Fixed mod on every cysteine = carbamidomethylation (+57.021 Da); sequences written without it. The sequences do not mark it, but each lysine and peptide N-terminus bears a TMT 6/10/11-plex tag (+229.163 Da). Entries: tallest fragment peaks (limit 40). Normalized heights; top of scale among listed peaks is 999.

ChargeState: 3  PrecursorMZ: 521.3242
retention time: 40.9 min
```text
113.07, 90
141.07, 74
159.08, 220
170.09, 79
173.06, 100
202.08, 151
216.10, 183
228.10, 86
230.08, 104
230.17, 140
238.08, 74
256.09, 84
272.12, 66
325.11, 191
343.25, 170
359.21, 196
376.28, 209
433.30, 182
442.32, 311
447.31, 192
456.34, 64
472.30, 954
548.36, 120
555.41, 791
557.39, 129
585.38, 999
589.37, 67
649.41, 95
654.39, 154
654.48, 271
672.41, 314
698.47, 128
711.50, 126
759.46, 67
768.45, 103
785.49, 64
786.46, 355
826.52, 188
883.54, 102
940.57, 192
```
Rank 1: IIELSQTTAK - very strong
Elemental formula: C64[13C]8H126N14[15N]2O21; Explained intensity: 29%; Backbone bonds with an ion: 9 of 9; Protein match: Neural cell adhesion molecule 2 (Ncam2, Q6RKB3); Position in protein: 504-513; Taxon: Rattus norvegicus; Residues whose order the peaks leave open: none
Fragment annotation: 230.17 -> cleaved tag; 343.25 -> b1; 376.28 -> y1; 447.31 -> y2; 456.34 -> b2; 548.36 -> y3; 557.39 -> a3; 585.38 -> b3; 649.41 -> y4; 698.47 -> b4; 759.46 -> y5-H2O; 785.49 -> b5

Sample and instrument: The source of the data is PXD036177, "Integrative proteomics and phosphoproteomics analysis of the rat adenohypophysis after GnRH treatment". Taxonomy: Rattus norvegicus. Sample details: material: adenohypophysis; multiplexed conditions: negative control and GnRH (gonadorelin) treated. enzyme=trypsin. Acquisition details: instrument Q Exactive HF, fragmentation HCD.